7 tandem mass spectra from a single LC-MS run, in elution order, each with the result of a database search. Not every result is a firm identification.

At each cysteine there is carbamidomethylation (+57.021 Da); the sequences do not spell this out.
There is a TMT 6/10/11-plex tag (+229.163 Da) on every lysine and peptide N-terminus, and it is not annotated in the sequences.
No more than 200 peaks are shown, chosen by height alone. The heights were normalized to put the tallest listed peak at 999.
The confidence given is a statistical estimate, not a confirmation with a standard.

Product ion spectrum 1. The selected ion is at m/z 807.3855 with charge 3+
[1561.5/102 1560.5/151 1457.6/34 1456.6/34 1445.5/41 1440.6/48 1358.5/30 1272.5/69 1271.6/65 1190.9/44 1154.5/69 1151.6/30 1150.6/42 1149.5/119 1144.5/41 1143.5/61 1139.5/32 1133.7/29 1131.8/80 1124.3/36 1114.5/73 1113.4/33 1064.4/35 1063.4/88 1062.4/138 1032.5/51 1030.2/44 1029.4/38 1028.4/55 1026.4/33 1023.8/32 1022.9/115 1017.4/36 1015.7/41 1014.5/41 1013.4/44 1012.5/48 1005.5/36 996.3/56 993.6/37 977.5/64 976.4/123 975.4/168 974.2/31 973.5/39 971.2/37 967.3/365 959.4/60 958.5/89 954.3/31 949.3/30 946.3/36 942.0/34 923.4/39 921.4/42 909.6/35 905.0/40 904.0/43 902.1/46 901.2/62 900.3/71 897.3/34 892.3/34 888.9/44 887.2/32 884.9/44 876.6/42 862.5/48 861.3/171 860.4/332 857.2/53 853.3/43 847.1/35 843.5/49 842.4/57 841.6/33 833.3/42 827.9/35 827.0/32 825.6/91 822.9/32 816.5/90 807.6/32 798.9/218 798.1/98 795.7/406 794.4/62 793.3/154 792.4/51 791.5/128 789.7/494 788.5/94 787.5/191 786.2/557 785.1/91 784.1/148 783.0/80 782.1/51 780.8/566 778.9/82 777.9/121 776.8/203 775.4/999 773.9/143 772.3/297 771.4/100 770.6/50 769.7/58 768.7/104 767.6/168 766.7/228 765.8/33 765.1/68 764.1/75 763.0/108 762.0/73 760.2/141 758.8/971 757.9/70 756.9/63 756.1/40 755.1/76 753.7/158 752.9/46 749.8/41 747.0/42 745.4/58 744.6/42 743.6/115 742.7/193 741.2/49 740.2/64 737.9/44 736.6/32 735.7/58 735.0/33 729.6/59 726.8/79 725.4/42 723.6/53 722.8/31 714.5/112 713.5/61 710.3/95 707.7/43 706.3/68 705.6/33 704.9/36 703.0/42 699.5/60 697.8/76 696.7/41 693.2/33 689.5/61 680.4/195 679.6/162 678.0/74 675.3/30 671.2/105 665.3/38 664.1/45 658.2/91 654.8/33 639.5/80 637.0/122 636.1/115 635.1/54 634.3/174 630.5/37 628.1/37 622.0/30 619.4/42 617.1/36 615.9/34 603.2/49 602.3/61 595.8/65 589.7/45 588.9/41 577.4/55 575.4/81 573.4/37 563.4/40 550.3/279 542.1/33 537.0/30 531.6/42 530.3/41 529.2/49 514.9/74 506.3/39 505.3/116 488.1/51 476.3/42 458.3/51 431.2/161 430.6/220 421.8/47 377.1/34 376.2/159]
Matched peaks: y1+ at 376.2, y1+ isotope at 377.1, b2+ at 458.3, y2+ at 505.3, y2+ isotope at 506.3, b3+ at 529.2, y8++ at 575.4, y3+ at 634.3, y3+ isotope at 635.1, b4+ at 658.2, b10++ at 679.6, b11-H2O++ at 714.5, b5+ at 772.3, b12++ at 780.8, y5+ at 860.4, y5+ isotope at 861.3, b15++ or y6-NH3+ at 958.5, y6+ at 975.4, y6+ isotope at 976.4, b7+ at 1028.4, b7+ isotope at 1029.4, y7+ at 1062.4, y7+ isotope at 1063.4, b8+ at 1143.5, b8+ isotope at 1144.5, y8+ at 1149.5, y8+ isotope at 1150.6, b9+ at 1271.6, b10+ at 1358.5, b11+ at 1445.5, b12+ at 1560.5, b12+ isotope at 1561.5
Potential peptides:
1) EVAENQQN(deam)QSSDPEEEK	0.85
2) EVAENQ(deam)QNQSSDPEEEK	0.05
Precursor error: -1.9 ppm
Residues whose order the peaks leave open: E1-V2, P13-E14

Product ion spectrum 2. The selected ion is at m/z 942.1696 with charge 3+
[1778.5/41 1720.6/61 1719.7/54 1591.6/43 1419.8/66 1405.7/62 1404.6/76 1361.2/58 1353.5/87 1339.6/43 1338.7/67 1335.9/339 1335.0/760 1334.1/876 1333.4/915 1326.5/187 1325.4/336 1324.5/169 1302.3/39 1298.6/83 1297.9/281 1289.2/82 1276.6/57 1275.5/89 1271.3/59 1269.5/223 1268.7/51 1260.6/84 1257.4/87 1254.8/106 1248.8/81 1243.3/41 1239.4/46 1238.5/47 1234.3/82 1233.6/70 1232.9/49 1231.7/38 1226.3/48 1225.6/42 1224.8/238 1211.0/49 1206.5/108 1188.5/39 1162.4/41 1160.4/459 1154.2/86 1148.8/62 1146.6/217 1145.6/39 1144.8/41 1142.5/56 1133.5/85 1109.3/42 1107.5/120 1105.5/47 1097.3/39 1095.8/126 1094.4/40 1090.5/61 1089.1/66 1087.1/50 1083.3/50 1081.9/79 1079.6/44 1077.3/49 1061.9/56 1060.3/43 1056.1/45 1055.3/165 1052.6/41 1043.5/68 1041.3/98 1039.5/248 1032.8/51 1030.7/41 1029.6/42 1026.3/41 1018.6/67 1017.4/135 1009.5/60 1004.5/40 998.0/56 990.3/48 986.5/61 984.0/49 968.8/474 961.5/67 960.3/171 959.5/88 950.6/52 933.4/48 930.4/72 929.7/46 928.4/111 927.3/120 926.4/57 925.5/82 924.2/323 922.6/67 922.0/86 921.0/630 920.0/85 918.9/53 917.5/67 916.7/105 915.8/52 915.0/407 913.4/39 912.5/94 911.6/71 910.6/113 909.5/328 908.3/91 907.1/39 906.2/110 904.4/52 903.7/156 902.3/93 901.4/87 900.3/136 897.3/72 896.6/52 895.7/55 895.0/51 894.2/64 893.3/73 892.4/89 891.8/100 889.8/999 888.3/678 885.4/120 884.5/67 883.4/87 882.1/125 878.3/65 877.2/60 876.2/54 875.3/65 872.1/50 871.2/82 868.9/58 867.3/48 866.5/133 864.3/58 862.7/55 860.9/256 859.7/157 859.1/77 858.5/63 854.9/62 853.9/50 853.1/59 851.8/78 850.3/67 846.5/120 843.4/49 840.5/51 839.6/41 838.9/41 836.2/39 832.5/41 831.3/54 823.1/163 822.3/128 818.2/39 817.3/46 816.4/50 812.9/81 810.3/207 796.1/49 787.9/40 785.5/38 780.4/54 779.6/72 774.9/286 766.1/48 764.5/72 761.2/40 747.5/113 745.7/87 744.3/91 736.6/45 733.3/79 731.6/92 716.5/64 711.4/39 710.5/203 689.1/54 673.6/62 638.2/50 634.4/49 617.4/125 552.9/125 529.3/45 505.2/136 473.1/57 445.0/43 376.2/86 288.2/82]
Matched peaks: y1+ at 376.2, y2+ at 505.2, y5++ at 552.9, y6++ or y3-NH3+ at 617.4, y3+ at 634.4, y8++ at 710.5, b2+ at 716.5, b9++ at 731.6, y4+ at 747.5, y9++ at 774.9, b11++ at 860.9, b4+ at 888.3, y12++ at 968.8, b12++ at 1039.5, b13++ at 1095.8, b6+ at 1146.6, b14++ at 1160.4, b7+ at 1275.5, b7+ isotope at 1276.6, b8+ at 1404.6, b8+ isotope at 1405.7, y8+ at 1419.8, b11+ at 1719.7, b11+ isotope at 1720.6
Potential peptides:
1) EKGDEEEEGEEKLEEK as its M+1 isotope	0.99
Source protein: Calnexin (CANX, A0A8D1J1Y8)
Residues: 554-569
Residues whose order the peaks leave open: E1-K2, G3-D4

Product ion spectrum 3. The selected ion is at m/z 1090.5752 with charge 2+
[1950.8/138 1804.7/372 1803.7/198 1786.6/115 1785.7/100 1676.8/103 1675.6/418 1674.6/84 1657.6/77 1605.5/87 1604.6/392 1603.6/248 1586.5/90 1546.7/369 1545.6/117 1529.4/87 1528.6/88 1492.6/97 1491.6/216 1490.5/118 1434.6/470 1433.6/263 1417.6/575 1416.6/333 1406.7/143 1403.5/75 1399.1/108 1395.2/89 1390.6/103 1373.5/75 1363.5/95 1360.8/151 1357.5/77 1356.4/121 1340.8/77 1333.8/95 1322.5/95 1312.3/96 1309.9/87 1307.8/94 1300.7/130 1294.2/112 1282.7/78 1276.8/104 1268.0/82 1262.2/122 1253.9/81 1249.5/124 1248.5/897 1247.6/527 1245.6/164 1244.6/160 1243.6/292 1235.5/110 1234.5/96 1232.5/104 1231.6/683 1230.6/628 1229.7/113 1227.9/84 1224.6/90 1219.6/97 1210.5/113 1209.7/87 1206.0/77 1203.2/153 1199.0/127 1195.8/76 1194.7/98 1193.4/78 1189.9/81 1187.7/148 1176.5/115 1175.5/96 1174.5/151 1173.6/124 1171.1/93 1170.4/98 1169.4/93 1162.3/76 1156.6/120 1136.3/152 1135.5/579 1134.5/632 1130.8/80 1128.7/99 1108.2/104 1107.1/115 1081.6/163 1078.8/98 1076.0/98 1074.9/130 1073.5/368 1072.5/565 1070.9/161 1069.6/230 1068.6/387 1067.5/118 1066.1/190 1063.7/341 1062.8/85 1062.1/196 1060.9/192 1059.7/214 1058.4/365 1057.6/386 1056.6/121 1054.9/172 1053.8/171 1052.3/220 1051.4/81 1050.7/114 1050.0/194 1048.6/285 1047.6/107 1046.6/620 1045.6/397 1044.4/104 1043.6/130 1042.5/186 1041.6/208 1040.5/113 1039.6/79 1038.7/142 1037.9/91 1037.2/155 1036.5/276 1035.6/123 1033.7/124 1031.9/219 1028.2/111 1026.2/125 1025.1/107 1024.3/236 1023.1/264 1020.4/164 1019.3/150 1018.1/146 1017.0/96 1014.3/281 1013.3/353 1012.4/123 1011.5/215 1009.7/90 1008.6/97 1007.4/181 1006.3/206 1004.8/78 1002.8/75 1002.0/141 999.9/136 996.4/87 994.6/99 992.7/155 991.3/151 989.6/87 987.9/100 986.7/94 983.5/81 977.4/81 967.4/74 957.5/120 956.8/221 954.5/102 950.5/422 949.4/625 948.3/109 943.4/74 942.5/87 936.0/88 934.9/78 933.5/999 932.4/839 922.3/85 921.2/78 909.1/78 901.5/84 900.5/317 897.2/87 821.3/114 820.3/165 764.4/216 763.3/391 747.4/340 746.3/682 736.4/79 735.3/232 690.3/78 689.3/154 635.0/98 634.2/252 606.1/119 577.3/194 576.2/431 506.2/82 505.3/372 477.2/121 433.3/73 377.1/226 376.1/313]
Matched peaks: y1+ at 376.1, a2+ at 477.2, y2+ or b2+ at 505.3, y3+ at 576.2, y3+ isotope at 577.3, y4+ at 689.3, y4+ isotope at 690.3, y5+ or b4-NH3+ at 746.3, b4+ at 763.3, b4+ isotope at 764.4, b5+ at 820.3, y6+ at 932.4, b6+ at 949.4, b6+ isotope at 950.5, b7+ at 1006.3, y7+ at 1045.6, b8+ at 1134.5, y8-NH3+ at 1156.6, y8+ at 1173.6, y9+ at 1230.6, b9+ at 1247.6, y11+ at 1416.6, b10+ at 1433.6
Potential peptides:
1) FQEEGEGQIWGLAEK as its M+1 isotope	0.75
2) FQEEGEGQ(deam)IWGLAEK	0.25

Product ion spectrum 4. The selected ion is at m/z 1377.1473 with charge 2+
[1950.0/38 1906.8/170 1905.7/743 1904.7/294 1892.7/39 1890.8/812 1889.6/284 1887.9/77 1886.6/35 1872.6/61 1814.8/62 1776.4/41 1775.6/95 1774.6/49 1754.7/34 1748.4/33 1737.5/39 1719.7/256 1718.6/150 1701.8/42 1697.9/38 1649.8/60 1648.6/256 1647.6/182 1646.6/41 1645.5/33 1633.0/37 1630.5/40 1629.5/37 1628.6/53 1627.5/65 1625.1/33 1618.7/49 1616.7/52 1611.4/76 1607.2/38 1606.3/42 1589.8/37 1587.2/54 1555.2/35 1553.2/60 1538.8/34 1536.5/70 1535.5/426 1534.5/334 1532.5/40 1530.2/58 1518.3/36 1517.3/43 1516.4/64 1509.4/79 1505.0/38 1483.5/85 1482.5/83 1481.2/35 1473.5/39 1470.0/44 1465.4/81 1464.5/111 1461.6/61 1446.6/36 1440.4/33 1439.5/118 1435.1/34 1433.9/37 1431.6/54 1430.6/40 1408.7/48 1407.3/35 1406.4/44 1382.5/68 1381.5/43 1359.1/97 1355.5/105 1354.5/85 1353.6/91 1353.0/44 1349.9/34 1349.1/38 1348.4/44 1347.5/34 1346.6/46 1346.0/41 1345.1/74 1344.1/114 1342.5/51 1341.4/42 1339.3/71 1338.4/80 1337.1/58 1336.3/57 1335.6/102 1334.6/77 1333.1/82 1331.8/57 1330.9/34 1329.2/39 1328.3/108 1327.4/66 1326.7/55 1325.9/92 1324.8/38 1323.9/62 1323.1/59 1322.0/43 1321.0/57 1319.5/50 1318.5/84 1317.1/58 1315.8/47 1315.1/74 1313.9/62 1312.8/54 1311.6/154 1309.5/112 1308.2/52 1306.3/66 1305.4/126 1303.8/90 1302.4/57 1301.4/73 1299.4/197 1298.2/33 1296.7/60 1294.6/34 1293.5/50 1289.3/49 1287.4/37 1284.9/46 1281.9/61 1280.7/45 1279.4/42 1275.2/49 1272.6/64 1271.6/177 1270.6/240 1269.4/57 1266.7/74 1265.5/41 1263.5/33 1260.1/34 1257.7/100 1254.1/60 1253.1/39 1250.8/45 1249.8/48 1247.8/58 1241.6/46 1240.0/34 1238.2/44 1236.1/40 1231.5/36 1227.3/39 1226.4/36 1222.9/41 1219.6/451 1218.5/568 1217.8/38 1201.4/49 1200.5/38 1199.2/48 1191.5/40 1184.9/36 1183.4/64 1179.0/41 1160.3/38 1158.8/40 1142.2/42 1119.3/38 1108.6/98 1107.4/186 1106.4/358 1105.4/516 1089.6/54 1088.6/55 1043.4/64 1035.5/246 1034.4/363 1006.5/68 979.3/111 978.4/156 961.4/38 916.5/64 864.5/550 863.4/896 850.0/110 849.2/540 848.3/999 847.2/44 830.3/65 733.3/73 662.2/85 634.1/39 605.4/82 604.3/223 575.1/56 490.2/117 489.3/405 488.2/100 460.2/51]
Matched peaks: a2+ at 460.2, b2+ at 488.2, y2+ at 489.3, y2+ isotope at 490.2, b3+ at 575.1, y3+ at 604.3, y3+ isotope at 605.4, b4+ at 662.2, b5+ at 733.3, b6-H2O+ at 830.3, b6+ at 848.3, b6+ isotope at 849.2, y6+ at 863.4, y6+ isotope at 864.5, y7-NH3+ at 961.4, y7+ at 978.4, y7+ isotope at 979.3, b7+ at 1034.4, b7+ isotope at 1035.5, b8+ at 1105.4, b8+ isotope at 1106.4, y8+ at 1107.4, y8+ isotope at 1108.6, b9-H2O+ at 1200.5, b9+ at 1218.5, b9+ isotope at 1219.6, y9+ at 1270.6, y9+ isotope at 1271.6, y10-H2O+ or a10+ at 1353.6, b10+ at 1381.5, b11-H2O+ at 1464.5, b11-H2O+ isotope at 1465.4, b11+ at 1482.5, b11+ isotope at 1483.5, y11+ at 1534.5, y12+ at 1647.6, y13-NH3+ at 1701.8, y13+ at 1718.6, y14+ at 1904.7
Potential peptides:
1) EESSADWALYTYEDGSDDLK as its M+1 isotope	0.99
Residues whose order the peaks leave open: E1-E2, G15-D17, L19-K20

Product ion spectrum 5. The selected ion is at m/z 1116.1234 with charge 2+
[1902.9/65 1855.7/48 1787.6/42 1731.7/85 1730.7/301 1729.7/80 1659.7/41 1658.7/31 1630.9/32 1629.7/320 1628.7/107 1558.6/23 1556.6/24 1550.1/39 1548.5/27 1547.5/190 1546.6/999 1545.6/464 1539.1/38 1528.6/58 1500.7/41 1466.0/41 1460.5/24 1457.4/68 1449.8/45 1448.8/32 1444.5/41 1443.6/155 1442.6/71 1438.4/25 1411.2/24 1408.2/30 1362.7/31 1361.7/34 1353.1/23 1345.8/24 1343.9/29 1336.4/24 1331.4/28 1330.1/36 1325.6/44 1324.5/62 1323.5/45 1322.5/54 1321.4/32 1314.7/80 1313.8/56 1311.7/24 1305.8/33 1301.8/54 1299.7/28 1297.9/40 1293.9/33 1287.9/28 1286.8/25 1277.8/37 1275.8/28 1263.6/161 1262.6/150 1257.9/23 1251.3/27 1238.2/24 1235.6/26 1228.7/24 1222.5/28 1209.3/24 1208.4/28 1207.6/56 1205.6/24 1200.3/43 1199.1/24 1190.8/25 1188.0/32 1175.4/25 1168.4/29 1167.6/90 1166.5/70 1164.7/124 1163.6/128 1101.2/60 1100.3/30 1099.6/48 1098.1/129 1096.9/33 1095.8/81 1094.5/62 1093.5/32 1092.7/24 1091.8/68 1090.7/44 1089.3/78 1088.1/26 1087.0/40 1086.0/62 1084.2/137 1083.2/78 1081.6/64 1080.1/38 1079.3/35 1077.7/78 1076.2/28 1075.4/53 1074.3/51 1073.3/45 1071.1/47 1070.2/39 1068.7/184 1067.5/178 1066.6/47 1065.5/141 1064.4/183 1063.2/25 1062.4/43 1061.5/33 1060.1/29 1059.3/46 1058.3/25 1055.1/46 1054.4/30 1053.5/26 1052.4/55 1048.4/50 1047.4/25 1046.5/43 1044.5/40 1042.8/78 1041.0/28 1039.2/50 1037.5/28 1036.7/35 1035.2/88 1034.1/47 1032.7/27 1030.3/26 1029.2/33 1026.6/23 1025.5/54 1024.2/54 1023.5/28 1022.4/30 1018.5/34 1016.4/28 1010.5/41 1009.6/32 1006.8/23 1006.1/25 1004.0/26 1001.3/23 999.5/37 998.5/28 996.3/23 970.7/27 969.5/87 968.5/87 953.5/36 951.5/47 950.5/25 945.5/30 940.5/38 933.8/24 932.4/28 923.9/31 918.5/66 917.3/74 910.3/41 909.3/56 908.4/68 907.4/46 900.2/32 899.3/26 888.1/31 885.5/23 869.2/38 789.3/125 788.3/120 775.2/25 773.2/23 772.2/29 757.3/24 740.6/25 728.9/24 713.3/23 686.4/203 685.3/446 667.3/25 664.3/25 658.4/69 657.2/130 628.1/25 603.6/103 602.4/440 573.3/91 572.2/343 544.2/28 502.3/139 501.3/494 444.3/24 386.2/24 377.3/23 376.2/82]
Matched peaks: y1+ at 376.2, y1+ isotope at 377.3, b2+ at 386.2, b3+ at 501.3, b3+ isotope at 502.3, a4+ at 544.2, b4+ at 572.2, b4+ isotope at 573.3, y3+ at 602.4, b5-H2O+ at 667.3, b5+ at 685.3, b5+ isotope at 686.4, y4-H2O+ at 713.3, y5+ at 788.3, y6+ at 917.3, b8-H2O+ at 950.5, b8+ at 968.5, y7-H2O+ at 1046.5, y7+ at 1064.4, y7+ isotope at 1065.5, b9+ at 1067.5, y8+ at 1163.6, b10+ at 1166.5, y9+ at 1262.6, y10+ at 1361.7, y10+ isotope at 1362.7, y11+ at 1448.8, y12+ at 1545.6, b14+ at 1628.7, y14+ at 1729.7
Potential peptides:
1) VGDAIPSVVVFEGEPEK as its M+1 isotope	0.99
Residues whose order the peaks leave open: V1-G2, G13-E14, P15-E16

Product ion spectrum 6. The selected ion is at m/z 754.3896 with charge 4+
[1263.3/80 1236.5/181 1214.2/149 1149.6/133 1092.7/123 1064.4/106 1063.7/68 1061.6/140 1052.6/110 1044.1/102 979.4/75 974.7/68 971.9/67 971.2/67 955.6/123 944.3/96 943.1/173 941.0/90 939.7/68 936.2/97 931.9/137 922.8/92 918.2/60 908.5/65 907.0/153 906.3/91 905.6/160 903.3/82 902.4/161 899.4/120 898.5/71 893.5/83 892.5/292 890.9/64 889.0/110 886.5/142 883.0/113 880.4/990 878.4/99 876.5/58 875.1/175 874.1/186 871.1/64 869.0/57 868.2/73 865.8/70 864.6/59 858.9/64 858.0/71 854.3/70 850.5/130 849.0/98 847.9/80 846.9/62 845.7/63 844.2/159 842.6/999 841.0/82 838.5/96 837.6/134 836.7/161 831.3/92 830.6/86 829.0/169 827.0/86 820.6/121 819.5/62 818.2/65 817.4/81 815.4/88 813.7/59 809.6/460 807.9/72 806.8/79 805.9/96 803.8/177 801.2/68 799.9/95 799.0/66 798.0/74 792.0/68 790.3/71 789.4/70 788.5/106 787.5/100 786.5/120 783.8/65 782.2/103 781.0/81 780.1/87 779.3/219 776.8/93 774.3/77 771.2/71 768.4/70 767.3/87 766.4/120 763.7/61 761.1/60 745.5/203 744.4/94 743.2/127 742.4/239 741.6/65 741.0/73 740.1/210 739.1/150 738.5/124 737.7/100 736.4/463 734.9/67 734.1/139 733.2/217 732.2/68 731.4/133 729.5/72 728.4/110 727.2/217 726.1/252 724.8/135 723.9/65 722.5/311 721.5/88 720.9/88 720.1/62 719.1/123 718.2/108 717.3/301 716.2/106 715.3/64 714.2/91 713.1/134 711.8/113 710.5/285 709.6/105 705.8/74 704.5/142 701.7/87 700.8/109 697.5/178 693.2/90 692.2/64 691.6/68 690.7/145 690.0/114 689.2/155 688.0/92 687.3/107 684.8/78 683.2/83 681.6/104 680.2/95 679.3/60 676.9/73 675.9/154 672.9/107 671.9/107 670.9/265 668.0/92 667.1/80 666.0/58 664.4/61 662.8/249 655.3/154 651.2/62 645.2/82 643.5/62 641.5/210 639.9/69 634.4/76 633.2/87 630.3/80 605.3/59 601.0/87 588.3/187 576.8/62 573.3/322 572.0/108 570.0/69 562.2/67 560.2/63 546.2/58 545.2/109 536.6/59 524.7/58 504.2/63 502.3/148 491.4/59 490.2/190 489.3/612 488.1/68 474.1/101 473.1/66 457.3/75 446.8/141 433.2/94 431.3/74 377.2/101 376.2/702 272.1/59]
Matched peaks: y1+ at 376.2, y1+ isotope at 377.2, y2+ at 489.3, y2+ isotope at 490.2, y3+ at 588.3, y4+ at 717.3, y4+ isotope at 718.2, y11++ at 722.5, b5+ at 779.3, b5+ isotope at 780.1, b13++ at 850.5, b6+ at 892.5, b6+ isotope at 893.5, b14++ at 907.0, b7+ at 979.4, y17++ at 1061.6, b18++ at 1092.7
Potential peptides:
1) SFDSIISSNCTEELENAGIEVLK as its M+1 isotope	0.45
2) SFDSIISSNCTEELEN(deam)AGIEVLK	0.40

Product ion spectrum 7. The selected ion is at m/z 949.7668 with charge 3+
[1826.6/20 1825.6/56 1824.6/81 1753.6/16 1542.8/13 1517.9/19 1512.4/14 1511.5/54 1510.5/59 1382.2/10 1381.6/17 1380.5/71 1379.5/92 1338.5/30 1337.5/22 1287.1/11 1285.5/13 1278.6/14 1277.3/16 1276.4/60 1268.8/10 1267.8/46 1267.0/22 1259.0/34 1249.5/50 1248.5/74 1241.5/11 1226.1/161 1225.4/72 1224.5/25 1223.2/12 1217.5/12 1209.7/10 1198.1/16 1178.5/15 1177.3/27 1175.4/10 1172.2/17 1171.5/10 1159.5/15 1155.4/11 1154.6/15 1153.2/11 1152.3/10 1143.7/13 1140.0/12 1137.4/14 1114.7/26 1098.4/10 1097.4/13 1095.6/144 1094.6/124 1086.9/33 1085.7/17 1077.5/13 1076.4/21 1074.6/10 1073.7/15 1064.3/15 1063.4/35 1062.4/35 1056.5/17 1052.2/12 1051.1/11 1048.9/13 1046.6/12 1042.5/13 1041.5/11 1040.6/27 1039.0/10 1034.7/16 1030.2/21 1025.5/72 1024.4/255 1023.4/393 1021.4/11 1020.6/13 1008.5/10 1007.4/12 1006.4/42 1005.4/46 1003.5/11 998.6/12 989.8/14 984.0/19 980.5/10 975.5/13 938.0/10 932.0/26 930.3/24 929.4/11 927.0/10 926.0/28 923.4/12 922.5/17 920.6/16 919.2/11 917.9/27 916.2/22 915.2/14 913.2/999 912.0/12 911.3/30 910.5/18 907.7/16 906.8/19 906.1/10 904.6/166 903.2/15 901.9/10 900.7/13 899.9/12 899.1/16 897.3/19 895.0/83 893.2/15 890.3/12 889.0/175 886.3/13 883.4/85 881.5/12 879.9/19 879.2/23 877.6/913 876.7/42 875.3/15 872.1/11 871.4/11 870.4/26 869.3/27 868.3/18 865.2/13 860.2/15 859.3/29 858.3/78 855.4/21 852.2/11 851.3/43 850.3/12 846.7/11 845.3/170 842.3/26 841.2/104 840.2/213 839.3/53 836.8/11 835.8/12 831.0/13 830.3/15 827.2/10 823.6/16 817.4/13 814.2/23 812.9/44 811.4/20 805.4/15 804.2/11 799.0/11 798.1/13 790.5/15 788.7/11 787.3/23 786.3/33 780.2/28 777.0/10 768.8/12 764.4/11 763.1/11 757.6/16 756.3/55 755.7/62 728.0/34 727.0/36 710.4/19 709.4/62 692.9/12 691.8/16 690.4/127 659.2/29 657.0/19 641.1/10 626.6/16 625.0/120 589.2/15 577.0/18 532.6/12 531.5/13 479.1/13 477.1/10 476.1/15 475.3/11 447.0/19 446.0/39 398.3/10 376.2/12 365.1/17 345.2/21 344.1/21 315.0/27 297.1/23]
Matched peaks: y2+ at 297.1, b1+ at 344.1, b9++ at 625.0, y5+ at 659.2, b10++ at 690.4, b5+ at 786.3, b12++ at 812.9, y7-H2O+ at 851.3, y7-H2O+ isotope at 852.2, y7+ at 869.3, b13++ at 877.6, b14++ at 913.2, y9-H2O+ at 1005.4, y9+ at 1023.4, y9+ isotope at 1024.4, b7+ at 1062.4, y10-H2O+ at 1076.4, y10-H2O+ isotope at 1077.5, y10+ at 1094.6, b8+ at 1177.3, b20++ at 1225.4, b9+ at 1248.5, b9+ isotope at 1249.5, b21-H2O++ at 1267.0, y12+ at 1337.5, b10+ at 1379.5, b10+ isotope at 1380.5, b11+ at 1510.5, b11+ isotope at 1511.5, b14+ at 1824.6, b14+ isotope at 1825.6
Potential peptides:
1) NPTDEYLDAMMNEAPGPINFTMF	0.90
Precursor error: -0.7 ppm
Residues whose order the peaks leave open: P2-E5, Y6-L7, P15-G16, P17-I18, N19-F20, M22-F23

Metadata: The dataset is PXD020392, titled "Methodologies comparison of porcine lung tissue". The sample is from Sus scrofa domesticus. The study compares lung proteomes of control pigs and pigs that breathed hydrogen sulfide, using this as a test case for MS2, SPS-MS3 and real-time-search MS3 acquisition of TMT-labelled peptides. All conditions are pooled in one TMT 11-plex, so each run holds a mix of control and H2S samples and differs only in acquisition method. Recorded for this sample: material: lung tissue; tmt mix: control and hydrogen sulfide inhalation lung samples; fraction: fraction 4. Protease used: trypsin. Acquired on Orbitrap Fusion Lumos with CID. MS2 resolution: low (0.5 m/z tolerance).